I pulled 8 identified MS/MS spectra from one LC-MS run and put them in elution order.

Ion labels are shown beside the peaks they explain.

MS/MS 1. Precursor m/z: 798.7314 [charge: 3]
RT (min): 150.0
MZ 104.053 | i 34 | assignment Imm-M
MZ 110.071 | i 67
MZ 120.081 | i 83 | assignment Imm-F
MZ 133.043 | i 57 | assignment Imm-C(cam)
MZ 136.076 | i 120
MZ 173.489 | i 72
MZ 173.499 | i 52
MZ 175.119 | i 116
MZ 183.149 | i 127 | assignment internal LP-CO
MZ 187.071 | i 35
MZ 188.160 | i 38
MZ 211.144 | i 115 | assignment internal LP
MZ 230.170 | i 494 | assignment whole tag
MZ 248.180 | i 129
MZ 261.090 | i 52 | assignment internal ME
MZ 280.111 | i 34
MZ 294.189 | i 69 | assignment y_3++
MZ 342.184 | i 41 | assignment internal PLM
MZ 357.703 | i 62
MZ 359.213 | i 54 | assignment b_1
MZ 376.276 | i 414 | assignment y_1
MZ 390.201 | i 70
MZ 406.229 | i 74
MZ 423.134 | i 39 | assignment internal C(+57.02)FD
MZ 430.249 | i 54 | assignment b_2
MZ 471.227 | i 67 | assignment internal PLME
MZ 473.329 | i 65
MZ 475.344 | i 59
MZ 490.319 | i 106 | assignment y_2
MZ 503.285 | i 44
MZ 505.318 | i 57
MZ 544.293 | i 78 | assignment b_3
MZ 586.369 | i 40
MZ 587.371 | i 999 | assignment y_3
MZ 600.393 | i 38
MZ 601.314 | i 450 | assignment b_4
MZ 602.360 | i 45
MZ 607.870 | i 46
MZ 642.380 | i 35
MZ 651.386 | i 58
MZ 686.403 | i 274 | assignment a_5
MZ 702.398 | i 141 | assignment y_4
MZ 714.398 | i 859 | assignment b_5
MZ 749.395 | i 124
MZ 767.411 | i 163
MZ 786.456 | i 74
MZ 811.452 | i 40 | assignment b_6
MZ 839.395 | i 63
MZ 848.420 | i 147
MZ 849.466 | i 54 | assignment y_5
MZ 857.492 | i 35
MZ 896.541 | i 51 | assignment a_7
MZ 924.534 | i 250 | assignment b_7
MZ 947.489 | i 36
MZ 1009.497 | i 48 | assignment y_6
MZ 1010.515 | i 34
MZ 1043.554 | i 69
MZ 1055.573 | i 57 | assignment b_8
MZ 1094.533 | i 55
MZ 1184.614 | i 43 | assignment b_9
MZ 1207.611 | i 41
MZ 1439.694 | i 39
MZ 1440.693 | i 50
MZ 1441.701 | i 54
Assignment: (+229.16)-EANGLPLMESNC(+57.02)FDPNK(+229.16)
Certainty: 0.99
Next best: none close
Modifications: a TMT 6/10/11-plex tag on the N-terminus, carbamidomethylation on C12 and a TMT 6/10/11-plex tag on K17; Molecular formula: C97[13C]8H166N24[15N]2O33S2; Protein: NADH dehydrogenase [ubiquinone] 1 beta subcomplex subunit 11, mitochondrial (NDUFB11, A0A8D0XB90); Organism: Sus scrofa

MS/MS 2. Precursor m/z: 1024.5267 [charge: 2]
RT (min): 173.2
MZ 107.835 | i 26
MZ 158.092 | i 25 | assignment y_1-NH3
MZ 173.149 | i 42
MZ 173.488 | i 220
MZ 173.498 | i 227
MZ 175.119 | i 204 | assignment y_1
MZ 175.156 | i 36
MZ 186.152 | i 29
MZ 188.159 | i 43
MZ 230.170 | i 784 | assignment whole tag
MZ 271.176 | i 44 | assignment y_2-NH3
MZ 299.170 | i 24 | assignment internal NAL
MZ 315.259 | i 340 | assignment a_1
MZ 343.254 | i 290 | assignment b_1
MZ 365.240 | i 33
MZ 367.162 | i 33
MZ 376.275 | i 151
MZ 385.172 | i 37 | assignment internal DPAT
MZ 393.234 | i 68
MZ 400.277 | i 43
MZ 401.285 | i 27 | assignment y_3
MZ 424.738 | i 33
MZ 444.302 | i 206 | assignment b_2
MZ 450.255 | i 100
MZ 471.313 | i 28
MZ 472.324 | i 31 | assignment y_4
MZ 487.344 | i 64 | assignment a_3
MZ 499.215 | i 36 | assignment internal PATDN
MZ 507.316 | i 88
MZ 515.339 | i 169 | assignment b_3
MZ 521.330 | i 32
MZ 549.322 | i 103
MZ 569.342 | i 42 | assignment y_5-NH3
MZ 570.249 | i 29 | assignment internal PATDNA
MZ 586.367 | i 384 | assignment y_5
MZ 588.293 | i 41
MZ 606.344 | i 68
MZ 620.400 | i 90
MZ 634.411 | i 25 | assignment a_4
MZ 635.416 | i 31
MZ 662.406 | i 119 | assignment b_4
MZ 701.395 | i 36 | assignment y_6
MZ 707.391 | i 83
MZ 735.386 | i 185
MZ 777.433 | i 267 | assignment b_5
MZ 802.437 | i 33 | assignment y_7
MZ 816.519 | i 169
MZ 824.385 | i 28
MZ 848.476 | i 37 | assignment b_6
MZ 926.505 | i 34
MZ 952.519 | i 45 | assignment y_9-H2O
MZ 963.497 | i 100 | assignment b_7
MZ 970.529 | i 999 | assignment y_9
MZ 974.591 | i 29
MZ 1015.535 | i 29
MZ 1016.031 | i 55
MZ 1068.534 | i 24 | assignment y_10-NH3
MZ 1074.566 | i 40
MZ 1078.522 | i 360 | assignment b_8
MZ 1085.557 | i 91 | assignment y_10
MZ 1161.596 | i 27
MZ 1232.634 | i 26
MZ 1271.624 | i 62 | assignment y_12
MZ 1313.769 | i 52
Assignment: (+229.16)-ITAFDADDPATDNALLR
Certainty: 0.99
Next best: none close
Modifications: a TMT 6/10/11-plex tag on the N-terminus; Molecular formula: C86[13C]4H143N22[15N]O31
Likely also present: (+229.16)-YGVGEPLESAPVLMK(+229.16)/2 at m/z 1024.58, with y_1 at 376.275, b_2 at 450.255, y_2 at 507.316, b_3 at 549.322, b_4 at 606.344, y_3 at 620.400, b_5 at 735.386, y_5 at 816.519, y_7 at 974.591, b_8 at 1074.566, b_9 at 1161.596, b_10 at 1232.634, y_10 at 1313.769

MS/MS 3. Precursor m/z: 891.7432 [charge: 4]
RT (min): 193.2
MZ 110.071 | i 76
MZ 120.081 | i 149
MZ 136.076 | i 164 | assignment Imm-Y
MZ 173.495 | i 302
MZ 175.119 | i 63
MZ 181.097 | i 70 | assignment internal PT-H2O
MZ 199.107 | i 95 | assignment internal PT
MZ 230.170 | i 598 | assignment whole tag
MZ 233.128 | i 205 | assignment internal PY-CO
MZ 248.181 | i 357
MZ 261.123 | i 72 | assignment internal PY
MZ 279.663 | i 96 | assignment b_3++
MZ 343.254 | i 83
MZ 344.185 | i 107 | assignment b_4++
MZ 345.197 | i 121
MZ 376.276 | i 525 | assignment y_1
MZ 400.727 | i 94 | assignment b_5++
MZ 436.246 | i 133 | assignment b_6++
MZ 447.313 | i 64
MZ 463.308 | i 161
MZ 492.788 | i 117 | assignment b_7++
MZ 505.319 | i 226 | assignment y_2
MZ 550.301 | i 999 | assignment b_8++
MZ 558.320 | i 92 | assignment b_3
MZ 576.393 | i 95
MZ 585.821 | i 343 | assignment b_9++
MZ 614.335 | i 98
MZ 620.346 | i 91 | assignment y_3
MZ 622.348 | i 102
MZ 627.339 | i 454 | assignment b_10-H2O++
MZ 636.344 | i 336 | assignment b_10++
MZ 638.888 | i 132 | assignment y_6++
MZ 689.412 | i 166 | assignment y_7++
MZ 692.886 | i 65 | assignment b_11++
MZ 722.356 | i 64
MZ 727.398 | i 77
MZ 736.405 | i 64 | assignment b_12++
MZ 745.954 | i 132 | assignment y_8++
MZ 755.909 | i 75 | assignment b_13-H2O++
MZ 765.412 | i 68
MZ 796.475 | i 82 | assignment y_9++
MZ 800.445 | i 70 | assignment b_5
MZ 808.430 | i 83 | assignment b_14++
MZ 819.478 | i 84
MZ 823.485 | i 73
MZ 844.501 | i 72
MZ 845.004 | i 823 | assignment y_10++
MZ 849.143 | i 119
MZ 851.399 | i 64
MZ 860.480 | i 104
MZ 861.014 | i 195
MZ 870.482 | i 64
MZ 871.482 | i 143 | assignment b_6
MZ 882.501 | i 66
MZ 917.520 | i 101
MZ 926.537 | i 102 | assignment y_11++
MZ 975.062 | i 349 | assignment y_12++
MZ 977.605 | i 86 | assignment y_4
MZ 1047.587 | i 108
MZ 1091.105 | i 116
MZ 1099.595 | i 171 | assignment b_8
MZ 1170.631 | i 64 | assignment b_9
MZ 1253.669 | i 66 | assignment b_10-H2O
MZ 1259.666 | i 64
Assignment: (+229.16)-RGDEIALDATISGSPYPTITWLK(+229.16)DEK(+229.16)
Certainty: 0.99
Next best: none close
Modifications: a TMT 6/10/11-plex tag on the N-terminus, a TMT 6/10/11-plex tag on K23 and a TMT 6/10/11-plex tag on K26; Molecular formula: C152[13C]12H262N35[15N]3O49

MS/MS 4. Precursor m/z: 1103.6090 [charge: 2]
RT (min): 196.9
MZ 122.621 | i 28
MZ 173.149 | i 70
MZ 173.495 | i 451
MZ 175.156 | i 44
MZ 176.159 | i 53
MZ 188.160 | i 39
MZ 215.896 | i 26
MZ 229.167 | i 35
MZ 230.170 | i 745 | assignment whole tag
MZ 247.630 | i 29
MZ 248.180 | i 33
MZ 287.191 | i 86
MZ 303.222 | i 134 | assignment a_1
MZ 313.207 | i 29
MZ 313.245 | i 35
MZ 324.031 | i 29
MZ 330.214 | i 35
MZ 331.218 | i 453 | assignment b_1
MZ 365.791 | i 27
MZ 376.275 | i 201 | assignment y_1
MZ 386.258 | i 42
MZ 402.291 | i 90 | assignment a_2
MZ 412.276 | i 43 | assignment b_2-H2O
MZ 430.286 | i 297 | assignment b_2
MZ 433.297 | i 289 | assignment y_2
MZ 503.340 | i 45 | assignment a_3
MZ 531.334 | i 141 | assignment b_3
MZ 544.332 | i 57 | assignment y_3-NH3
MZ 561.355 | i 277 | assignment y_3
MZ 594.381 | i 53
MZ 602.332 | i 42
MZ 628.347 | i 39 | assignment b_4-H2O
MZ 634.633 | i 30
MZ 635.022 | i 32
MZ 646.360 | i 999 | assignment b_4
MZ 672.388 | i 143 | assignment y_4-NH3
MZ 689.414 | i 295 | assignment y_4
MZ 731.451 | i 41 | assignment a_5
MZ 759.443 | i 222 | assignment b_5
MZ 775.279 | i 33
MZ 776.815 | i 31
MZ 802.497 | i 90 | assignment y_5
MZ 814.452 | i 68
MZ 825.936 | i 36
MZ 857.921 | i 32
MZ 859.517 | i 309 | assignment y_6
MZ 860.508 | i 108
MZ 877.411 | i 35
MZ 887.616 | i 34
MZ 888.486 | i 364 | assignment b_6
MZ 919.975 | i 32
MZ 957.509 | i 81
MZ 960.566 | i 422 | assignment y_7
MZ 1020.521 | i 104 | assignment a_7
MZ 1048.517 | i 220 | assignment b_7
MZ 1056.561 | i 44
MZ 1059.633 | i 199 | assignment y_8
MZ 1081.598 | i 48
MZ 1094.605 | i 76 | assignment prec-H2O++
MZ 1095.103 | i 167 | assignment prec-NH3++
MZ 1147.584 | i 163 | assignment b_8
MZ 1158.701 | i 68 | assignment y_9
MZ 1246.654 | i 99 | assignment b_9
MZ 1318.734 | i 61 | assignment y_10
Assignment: (+229.16)-TVTDLEC(+57.02)VVTGLQQGK(+229.16)
Certainty: 0.99
Next best: none close
Modifications: a TMT 6/10/11-plex tag on the N-terminus, carbamidomethylation on C7 and a TMT 6/10/11-plex tag on K16; Molecular formula: C89[13C]8H166N22[15N]2O31S

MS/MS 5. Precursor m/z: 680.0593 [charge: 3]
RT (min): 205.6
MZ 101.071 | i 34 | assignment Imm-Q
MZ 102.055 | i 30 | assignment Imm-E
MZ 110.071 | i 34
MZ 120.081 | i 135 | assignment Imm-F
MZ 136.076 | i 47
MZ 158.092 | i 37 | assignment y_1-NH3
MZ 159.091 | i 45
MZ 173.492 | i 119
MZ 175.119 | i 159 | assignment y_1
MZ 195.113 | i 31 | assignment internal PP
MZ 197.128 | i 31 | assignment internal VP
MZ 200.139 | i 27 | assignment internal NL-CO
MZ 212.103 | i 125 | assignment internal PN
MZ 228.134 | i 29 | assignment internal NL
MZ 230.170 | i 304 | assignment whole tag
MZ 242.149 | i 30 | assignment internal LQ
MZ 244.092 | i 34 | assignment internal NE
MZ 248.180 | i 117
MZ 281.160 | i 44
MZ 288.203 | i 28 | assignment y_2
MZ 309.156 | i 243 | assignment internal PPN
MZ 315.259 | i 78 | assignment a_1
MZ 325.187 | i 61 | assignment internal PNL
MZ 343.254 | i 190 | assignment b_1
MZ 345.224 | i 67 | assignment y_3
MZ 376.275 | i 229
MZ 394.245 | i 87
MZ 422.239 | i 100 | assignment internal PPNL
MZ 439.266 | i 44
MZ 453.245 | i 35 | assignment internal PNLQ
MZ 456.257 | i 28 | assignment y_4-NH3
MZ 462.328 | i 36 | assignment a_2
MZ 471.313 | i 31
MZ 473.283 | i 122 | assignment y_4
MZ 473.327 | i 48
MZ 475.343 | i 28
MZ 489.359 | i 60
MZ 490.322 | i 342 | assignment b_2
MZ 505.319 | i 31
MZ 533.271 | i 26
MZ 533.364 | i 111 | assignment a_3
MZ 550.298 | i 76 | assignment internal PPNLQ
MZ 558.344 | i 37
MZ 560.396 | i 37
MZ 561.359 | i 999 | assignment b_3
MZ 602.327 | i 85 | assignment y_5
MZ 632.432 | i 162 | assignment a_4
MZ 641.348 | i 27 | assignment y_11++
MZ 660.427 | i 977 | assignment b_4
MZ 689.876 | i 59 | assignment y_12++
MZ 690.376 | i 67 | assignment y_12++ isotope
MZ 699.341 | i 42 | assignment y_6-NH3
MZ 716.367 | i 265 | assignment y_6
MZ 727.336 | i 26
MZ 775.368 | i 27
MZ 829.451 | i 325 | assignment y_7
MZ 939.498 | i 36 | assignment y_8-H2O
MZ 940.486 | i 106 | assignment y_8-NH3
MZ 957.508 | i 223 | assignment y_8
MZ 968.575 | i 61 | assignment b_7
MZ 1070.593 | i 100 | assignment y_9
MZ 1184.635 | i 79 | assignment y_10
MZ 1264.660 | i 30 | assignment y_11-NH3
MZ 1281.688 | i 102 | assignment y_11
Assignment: (+229.16)-LFAVPPNLQLNEQGLR
Certainty: 0.99
Next best: none close
Modifications: a TMT 6/10/11-plex tag on the N-terminus; Molecular formula: C90[13C]4H153N24[15N]O25

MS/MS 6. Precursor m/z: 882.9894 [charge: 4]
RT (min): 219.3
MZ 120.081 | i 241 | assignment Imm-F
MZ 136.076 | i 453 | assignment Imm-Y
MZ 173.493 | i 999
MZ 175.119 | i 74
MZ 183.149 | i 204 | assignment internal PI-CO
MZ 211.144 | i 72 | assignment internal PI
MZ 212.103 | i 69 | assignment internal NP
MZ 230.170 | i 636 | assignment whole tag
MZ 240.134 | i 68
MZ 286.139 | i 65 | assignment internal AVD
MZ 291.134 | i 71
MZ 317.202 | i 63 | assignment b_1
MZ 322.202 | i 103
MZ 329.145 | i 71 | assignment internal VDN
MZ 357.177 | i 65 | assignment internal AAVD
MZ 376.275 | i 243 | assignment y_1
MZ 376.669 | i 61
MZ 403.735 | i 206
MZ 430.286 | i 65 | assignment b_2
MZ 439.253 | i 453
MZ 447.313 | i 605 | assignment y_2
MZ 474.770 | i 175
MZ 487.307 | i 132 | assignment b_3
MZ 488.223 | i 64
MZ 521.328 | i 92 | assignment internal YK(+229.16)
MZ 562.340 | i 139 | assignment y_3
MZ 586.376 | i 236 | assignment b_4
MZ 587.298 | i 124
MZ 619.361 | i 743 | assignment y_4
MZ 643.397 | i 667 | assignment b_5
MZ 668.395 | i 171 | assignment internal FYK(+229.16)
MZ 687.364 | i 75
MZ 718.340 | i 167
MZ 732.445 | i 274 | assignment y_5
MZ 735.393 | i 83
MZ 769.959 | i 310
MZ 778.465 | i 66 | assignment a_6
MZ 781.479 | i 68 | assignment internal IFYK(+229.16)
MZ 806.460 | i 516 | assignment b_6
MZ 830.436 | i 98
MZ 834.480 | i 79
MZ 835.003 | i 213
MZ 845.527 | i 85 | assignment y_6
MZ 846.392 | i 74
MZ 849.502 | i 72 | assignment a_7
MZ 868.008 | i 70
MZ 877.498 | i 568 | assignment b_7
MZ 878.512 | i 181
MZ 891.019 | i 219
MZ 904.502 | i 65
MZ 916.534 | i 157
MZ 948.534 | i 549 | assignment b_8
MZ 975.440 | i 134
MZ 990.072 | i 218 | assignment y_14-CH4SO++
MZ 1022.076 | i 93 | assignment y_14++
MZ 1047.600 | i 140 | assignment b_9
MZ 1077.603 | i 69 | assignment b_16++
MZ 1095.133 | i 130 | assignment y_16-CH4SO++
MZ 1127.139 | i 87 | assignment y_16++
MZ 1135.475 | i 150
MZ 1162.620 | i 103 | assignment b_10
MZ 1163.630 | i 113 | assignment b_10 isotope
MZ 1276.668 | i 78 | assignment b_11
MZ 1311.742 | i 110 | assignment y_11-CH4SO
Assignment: (+229.16)-SLGVGYAAVDNPIFYK(+229.16)PNTAM(+15.99)LLGDAK(+229.16)
Certainty: 0.99
Next best: none close
Modifications: a TMT 6/10/11-plex tag on the N-terminus, a TMT 6/10/11-plex tag on K16, oxidation on M21 and a TMT 6/10/11-plex tag on K27; Molecular formula: C153[13C]12H261N34[15N]3O45S

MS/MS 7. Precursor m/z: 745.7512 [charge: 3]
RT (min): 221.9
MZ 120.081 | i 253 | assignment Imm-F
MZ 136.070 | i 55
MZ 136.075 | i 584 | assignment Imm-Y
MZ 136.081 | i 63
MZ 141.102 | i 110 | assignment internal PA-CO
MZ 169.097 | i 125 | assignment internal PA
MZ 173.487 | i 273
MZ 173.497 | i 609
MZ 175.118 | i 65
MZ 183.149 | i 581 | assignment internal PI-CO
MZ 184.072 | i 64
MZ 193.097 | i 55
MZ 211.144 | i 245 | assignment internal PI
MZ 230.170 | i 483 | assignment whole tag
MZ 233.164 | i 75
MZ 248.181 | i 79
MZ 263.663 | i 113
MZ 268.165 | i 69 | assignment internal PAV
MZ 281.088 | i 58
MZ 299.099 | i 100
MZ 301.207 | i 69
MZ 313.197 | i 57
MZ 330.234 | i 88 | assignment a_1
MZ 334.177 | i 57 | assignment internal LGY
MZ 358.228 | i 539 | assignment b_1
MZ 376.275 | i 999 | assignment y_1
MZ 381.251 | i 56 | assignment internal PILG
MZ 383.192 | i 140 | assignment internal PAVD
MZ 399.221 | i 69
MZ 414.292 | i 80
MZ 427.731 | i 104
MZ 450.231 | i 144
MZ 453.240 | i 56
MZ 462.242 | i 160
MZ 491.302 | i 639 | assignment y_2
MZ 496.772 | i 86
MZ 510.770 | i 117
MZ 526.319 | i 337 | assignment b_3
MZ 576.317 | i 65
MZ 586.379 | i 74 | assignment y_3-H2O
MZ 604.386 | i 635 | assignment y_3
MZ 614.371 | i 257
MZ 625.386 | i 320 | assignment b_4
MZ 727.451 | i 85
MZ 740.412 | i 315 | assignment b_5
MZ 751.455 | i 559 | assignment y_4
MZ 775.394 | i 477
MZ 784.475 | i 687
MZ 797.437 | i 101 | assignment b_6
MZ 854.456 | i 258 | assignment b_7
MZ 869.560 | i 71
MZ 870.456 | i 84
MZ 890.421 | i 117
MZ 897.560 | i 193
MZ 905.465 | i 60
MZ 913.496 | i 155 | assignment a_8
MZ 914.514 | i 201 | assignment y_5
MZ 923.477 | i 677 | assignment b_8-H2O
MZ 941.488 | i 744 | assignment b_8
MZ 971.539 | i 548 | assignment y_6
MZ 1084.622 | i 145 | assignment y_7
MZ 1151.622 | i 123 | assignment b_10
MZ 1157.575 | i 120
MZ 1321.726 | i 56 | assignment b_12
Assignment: (+229.16)-QPAVDGGSPILGYFIDK(+229.16)
Certainty: 0.99
Next best: none close
Modifications: a TMT 6/10/11-plex tag on the N-terminus and a TMT 6/10/11-plex tag on K17; Molecular formula: C98[13C]8H165N21[15N]2O29

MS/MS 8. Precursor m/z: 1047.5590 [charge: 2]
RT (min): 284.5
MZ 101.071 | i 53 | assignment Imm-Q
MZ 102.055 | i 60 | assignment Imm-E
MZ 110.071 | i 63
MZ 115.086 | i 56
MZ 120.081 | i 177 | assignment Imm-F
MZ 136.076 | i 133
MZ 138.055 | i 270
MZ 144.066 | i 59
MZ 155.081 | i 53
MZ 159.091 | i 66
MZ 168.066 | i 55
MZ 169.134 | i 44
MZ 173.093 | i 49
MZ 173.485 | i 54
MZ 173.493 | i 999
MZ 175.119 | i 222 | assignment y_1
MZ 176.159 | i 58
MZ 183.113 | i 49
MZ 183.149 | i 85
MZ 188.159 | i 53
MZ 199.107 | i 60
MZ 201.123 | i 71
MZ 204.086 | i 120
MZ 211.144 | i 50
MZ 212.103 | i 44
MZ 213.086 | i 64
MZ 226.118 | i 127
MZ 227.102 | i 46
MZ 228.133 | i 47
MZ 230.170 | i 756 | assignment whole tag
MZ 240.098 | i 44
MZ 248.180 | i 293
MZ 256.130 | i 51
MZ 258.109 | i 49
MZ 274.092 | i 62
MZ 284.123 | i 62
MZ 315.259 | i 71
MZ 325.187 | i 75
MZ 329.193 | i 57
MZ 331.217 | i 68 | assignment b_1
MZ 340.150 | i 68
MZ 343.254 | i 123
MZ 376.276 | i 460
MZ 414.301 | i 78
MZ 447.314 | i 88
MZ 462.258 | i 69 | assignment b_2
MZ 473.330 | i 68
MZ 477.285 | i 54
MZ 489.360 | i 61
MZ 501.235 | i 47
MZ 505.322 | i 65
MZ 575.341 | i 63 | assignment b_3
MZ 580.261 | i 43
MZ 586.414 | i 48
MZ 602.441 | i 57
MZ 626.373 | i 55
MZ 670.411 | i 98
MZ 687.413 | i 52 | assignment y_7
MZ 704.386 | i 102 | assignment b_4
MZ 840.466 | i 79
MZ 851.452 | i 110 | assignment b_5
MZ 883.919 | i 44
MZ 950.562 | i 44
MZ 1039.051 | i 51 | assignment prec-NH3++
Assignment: (+229.16)-TMLEFLEQGEAALSVAR
Certainty: 0.90
Next best: none close
Modifications: a TMT 6/10/11-plex tag on the N-terminus; Molecular formula: C89[13C]4H153N22[15N]O29S

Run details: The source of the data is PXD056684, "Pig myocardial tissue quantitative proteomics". Sample organism: Sus scrofa domesticus. Sample details: strain: Large White; material: myocardial tissue. The proteins were cleaved with trypsin. Tandem mass spectra were obtained on Orbitrap Fusion by means of HCD fragmentation.